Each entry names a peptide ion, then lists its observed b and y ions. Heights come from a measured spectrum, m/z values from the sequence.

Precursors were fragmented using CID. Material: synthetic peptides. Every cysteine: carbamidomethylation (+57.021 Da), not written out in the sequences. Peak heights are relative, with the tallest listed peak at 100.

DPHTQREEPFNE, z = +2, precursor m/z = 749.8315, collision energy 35
506.225 7 y4
619.283 3 b10^2
635.267 9 y5
643.792 44 y10^2
676.305 2 b11^2
692.318 100 y11^2
993.438 6 b8
1048.469 1 y8
1149.517 4 y9

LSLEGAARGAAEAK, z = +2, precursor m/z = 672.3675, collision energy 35
201.123 3 b2
218.150 20 y2
347.193 4 y3
418.230 7 y4
443.250 5 b4
451.246 17 y10^2
463.756 4 b10^2
489.267 2 y5
499.275 3 b11^2
500.271 1 b5
515.767 10 y11^2
546.288 12 y6
563.796 8 b12^2
571.309 3 b6
572.309 34 y12^2
599.315 5 b13^2
615.826 20 y13^2
642.346 2 b7
702.389 7 y7
773.426 15 y8
798.447 13 b8
844.464 8 y9
855.468 3 b9
901.485 40 y10
926.505 20 b10
997.543 21 b11
1030.528 15 y11
1126.585 100 b12
1143.612 4 y12
1197.622 35 b13

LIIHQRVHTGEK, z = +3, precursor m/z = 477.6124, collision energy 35
227.175 9 b2
340.259 1 b3
381.243 2 b6^2
413.730 2 y7^2
430.777 2 b7^2
434.225 3 y4
499.306 1 b8^2
546.289 13 y9^2
571.283 2 y5
578.341 1 b10^2
602.831 100 y10^2
642.862 13 b11^2
659.373 10 y11^2